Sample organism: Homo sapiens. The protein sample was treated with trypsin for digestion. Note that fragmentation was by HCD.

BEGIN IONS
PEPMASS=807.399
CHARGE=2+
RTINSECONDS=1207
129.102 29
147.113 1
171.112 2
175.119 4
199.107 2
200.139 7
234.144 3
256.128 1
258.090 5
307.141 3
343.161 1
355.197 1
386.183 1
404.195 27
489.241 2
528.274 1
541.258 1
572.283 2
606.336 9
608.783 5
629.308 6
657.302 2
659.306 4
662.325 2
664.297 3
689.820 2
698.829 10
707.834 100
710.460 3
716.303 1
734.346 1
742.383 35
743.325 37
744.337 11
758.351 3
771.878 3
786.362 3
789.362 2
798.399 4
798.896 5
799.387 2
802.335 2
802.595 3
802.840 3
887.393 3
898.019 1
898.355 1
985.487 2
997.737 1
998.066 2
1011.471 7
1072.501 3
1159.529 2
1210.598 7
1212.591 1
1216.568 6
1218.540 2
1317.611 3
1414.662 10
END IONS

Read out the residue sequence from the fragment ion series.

Precursor m/z = 807.399, charge = 2+, neutral mass = 1612.783 Da.

y series, read from the C-terminus, beginning at water plus a proton (19.018):
y1 147.113: +128.095 = K
y2 307.141: +160.028 = C(+57.02)
y3 404.195: +97.054 = P
y5 572.283: +168.088 = a gap, perhaps A + P
y6 629.308: +57.025 = G
y7 758.351: +129.043 = E
y8 887.393: +129.042 = E
y10 1072.501: +185.108 = a gap, perhaps G + K
y11 1159.529: +87.028 = S
y12 1216.568: +57.039 = G
y13 1317.611: +101.043 = T
y14 1414.662: +97.051 = P
Gap from the last y ion to MH+: 199.13 = a gap, perhaps A + K

b ions in order from the N-terminus, measured from a proton (1.007):
b2 200.139: +199.132 = a gap, perhaps A + K
b(n) 985.487: +785.348 = a gap that this step does not resolve
b(n) 1210.598: +225.111 = a gap, perhaps P + Q
MH+ less water exceeds the last b ion by 385.18, corresponding to a gap that this step does not resolve

Putting the steps together: [199.132 Da]PTGS[185.108 Da]EEG[168.088 Da]PC[+57.0215]K. This is not a full sequence.

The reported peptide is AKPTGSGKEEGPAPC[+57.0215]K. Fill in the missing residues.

199.132 = AK (calculated 199.132)
185.108 = GK (calculated 185.116)
168.088 = PA (calculated 168.090)
The peptide's calculated mass is 1612.788 Da.

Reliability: 99%
Peak annotations: 129.102: y1-H2O; 147.113: y1; 171.112: internal PT-CO; 199.107: internal PT; 200.139: b2; 256.128: internal PTG; 258.090: internal PC[+57.0215]; 307.141: y2; 343.161: internal PTGS; 355.197: b8-H2O^2; 386.183: y3-H2O; 404.195: y3; 528.274: internal PTGSGK; 572.283: y5; 608.783: y12^2; 629.308: y6; 659.306: y13^2; 698.829: y14-H2O^2; 707.834: y14^2; 734.346: b15^2; 758.351: y7; 771.878: y15^2; 798.399: precursor-H2O^2; 798.896: precursor-NH3^2; 887.393: y8; 985.487: b10; 1072.501: y10; 1159.529: y11; 1210.598: b13; 1216.568: y12; 1317.611: y13; 1414.662: y14